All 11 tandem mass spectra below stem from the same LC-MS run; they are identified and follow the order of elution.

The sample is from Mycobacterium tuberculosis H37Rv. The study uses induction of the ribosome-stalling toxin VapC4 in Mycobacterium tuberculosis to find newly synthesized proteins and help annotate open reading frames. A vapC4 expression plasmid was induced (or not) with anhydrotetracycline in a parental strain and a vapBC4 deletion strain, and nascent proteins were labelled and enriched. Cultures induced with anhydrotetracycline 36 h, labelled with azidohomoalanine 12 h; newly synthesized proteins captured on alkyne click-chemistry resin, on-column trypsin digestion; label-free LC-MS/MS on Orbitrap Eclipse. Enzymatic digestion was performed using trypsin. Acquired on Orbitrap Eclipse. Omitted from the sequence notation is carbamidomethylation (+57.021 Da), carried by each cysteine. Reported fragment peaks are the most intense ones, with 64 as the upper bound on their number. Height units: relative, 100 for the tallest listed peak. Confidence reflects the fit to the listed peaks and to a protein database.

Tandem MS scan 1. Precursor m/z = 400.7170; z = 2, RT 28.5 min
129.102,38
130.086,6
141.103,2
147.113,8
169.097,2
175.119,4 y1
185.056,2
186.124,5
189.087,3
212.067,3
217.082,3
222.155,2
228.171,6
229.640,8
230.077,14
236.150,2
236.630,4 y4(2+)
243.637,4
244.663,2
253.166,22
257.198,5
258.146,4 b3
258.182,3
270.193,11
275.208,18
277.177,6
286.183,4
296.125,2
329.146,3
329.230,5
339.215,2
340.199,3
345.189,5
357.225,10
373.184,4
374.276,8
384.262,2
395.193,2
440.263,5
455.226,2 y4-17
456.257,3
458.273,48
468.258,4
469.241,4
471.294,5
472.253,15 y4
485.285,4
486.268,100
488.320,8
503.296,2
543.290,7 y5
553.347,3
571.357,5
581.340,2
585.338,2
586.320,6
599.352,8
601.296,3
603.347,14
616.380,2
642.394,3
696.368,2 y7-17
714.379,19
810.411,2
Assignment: SGLAPAER
Certainty: 0.90
Elemental formula: C33H57N11O12
Mass error: +0.8 ppm
Matched intensity: 7%
Measured neutral mass: 799.419 Da
Order not shown by the fragments: S1-L3, P5-E7
Another precursor seems to contribute: LRSEIDNVKK [z=3] - y1 = 147.113 | b2 = 270.193 | y2 = 275.208 | b3 = 357.225 | y3 = 374.276 | b4 = 486.268 | y4 = 488.320 | b5 = 599.352 | y5 = 603.347 | b6 = 714.379

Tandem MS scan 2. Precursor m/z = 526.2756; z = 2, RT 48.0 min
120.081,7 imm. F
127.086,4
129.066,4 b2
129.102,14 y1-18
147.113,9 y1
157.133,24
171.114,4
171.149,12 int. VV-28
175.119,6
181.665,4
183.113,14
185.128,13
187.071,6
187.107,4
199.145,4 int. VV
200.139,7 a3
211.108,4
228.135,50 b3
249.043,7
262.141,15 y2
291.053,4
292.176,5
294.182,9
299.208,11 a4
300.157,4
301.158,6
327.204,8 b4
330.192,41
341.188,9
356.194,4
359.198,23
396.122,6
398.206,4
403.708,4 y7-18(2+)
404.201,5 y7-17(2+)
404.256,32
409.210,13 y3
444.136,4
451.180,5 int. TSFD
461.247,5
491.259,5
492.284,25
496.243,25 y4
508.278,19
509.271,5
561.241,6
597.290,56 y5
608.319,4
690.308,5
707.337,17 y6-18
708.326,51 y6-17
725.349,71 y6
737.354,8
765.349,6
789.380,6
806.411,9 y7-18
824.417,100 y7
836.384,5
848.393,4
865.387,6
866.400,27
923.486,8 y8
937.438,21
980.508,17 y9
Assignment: AGVVQTSFDK
Certainty: 0.99
Elemental formula: C46H74N12O16
Mass error: +2.0 ppm
Matched intensity: 56%
Measured neutral mass: 1050.537 Da
Order not shown by the fragments: none

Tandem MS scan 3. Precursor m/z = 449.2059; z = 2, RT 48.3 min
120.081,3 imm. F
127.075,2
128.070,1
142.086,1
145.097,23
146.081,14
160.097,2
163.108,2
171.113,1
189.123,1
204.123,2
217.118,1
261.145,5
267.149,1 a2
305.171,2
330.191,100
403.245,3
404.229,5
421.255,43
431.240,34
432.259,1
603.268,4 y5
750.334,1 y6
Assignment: FFGCNPR
Certainty: 0.90
Elemental formula: C40H56N12O10S
Mass error: +1.0 ppm
Matched intensity: 4%
Measured neutral mass: 896.397 Da
Order not shown by the fragments: G3-R7

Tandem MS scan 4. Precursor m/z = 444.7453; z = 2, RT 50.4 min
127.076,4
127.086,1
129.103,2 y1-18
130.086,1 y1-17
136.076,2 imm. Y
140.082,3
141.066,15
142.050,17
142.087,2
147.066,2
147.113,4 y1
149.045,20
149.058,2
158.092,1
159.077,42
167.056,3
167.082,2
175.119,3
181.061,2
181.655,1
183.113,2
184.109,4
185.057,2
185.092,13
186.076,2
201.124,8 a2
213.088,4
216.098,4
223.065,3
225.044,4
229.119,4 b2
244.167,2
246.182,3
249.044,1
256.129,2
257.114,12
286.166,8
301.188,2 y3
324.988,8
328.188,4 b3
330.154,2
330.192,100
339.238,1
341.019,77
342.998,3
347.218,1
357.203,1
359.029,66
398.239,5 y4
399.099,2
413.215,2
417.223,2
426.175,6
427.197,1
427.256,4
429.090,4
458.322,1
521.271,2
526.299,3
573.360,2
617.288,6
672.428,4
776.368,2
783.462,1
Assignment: DLVYPPGK
Certainty: 0.90
Elemental formula: C42H65N9O12
Mass error: +0.9 ppm
Matched intensity: 6%
Measured neutral mass: 887.476 Da
Order not shown by the fragments: D1-L2, P6-G7

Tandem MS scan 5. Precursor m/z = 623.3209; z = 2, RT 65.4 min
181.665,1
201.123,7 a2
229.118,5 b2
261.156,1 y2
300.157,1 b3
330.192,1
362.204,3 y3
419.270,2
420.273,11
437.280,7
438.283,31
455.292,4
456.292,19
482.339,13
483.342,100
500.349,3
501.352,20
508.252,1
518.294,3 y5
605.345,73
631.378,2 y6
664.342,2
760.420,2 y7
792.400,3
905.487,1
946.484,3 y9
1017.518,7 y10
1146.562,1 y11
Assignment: VEAGEELGVTNK
Certainty: 0.90
Elemental formula: C52H88N14O21
Mass error: +1.9 ppm
Matched intensity: 11%
Measured neutral mass: 1244.627 Da
Order not shown by the fragments: G4-E5, G8-V9, N11-K12

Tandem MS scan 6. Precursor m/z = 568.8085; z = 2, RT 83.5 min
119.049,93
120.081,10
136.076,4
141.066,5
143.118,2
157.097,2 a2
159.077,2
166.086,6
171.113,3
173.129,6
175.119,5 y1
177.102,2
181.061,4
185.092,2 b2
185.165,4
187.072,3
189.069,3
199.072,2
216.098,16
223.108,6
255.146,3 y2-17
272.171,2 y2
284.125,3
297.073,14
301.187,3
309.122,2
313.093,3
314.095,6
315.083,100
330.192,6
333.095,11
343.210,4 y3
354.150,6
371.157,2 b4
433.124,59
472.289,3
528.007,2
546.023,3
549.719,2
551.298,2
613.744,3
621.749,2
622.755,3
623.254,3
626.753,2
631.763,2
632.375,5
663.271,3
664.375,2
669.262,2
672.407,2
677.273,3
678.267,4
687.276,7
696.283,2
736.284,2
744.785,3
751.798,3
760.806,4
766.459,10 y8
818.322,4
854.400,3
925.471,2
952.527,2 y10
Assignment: SPADPAAALAPR
Certainty: 0.90
Elemental formula: C49H81N15O16
Mass error: +3.4 ppm
Matched intensity: 6%
Measured neutral mass: 1135.602 Da
Order not shown by the fragments: S1-P2, A3-D4, P5-L9

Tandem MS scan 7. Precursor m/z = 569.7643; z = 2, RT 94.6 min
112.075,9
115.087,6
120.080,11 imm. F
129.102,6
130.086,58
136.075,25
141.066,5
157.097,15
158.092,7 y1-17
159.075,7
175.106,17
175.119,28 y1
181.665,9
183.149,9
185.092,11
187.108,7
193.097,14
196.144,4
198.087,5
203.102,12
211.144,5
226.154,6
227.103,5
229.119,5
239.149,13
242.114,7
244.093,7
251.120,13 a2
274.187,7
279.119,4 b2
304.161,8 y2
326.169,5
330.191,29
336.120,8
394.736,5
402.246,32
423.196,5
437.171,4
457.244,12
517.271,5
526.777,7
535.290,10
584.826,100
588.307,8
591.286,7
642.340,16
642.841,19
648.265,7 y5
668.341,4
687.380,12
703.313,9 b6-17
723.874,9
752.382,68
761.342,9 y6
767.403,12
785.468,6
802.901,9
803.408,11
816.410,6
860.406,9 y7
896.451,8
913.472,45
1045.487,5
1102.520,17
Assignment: MFVLNDDER
Certainty: 0.90
Elemental formula: C48H75N13O17S
Mass error: +1.4 ppm
Matched intensity: 12%
Measured neutral mass: 1137.514 Da
Order not shown by the fragments: M1-F2, N5-D7
Another precursor seems to contribute: TTGYDVRPEVADQVR [z=3] - b2 = 203.102 | y2 = 274.187 | y3 = 402.246 | y4 = 517.271 | y5 = 588.307 | y6 = 687.380 | y8 = 913.472

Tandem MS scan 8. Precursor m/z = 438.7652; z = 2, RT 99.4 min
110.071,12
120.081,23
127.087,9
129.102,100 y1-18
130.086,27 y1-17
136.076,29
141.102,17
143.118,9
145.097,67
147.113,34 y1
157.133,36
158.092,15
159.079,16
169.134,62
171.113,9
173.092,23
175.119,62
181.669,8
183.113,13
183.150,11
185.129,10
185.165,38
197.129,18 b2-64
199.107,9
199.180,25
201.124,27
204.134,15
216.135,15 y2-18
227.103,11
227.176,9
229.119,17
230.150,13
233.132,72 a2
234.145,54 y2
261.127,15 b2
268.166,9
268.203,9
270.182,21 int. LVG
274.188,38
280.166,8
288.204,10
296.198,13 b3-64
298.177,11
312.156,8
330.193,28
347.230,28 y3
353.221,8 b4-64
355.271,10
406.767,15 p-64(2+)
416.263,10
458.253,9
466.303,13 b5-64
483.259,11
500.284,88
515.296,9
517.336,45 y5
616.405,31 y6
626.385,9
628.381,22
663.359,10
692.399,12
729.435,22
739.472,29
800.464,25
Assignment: M(ox)LVGLLSK
Certainty: 0.99
Elemental formula: C39H73N9O11S
Mass error: +0.9 ppm
Matched intensity: 34%
Measured neutral mass: 875.516 Da
Order not shown by the fragments: M1-L2, G4-L5

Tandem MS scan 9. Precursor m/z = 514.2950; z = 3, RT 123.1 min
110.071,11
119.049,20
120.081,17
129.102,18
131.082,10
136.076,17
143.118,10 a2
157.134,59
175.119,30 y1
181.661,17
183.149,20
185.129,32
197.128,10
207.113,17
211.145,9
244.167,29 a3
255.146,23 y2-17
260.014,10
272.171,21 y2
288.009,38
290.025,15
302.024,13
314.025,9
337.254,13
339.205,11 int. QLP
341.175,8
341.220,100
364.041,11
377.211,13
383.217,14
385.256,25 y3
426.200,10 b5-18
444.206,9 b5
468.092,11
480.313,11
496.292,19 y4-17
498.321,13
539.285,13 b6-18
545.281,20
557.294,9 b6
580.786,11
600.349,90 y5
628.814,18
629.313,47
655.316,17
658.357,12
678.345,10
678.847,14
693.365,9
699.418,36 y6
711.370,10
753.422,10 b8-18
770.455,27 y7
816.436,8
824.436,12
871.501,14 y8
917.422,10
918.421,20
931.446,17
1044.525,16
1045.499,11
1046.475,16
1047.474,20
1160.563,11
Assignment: LGTDGLLTAVSQLPR
Certainty: 0.99
Elemental formula: C67H117N19O22
Mass error: +0.7 ppm
Matched intensity: 31%
Measured neutral mass: 1539.863 Da
Order not shown by the fragments: L1-G5, S11-Q12

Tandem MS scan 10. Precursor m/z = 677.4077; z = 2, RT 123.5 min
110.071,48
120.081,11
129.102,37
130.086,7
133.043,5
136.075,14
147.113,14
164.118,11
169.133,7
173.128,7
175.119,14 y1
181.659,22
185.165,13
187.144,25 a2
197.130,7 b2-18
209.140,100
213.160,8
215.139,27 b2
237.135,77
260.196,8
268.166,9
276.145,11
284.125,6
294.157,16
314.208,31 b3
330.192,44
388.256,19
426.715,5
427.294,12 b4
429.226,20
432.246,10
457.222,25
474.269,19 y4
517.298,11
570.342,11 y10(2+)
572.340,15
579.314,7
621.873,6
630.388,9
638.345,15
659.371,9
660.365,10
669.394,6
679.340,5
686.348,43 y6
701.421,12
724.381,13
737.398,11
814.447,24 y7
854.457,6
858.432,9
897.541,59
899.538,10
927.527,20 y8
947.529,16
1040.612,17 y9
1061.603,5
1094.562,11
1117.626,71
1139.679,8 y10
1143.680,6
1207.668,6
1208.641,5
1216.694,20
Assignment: TLVLIKPDGIER
Certainty: 0.99
Elemental formula: C61H108N16O18
Mass error: -1.4 ppm
Matched intensity: 22%
Measured neutral mass: 1352.801 Da
Order not shown by the fragments: T1-L2, P7-D8, G9-E11
Another precursor seems to contribute: HVGYPVALEGALK [z=2] - y1 = 147.113 | b2 = 237.135 | y2 = 260.196 | b3 = 294.157 | y4 = 388.256 | b4 = 457.222 | y5 = 517.298 | y6 = 630.388 | y7 = 701.421 | b7 = 724.381 | y9 = 897.541 | b11 = 1094.562 | y11 = 1117.626 | y12 = 1216.694

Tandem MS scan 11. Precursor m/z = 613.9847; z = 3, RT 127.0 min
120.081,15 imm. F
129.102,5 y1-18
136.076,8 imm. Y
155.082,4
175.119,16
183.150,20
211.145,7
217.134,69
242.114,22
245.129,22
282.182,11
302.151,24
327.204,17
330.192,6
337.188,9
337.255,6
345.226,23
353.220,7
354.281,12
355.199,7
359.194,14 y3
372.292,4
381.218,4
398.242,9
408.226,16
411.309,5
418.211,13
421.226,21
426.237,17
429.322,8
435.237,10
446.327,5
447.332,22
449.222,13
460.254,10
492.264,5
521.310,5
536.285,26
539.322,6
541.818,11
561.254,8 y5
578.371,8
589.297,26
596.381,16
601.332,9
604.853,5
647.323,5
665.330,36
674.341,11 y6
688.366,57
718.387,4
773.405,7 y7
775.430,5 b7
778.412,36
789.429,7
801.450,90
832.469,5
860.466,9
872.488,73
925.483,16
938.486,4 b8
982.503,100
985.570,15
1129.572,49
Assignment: FKEISVAYEVLSDPDK
Certainty: 0.90
Elemental formula: C84H130N18O28
Mass error: +1.1 ppm
Matched intensity: 7%
Measured neutral mass: 1838.932 Da
Order not shown by the fragments: F1-A7, S12-D13, P14-K16
Another precursor seems to contribute: SGPLALVEDLGR [z=2] - y1 = 175.119 | b3 = 242.114 | y3 = 345.226 | b4 = 355.199 | b5 = 426.237 | y4 = 460.254 | b6 = 539.322 | y5 = 589.297 | y6 = 688.366 | y7 = 801.450 | y8 = 872.488 | y9 = 985.570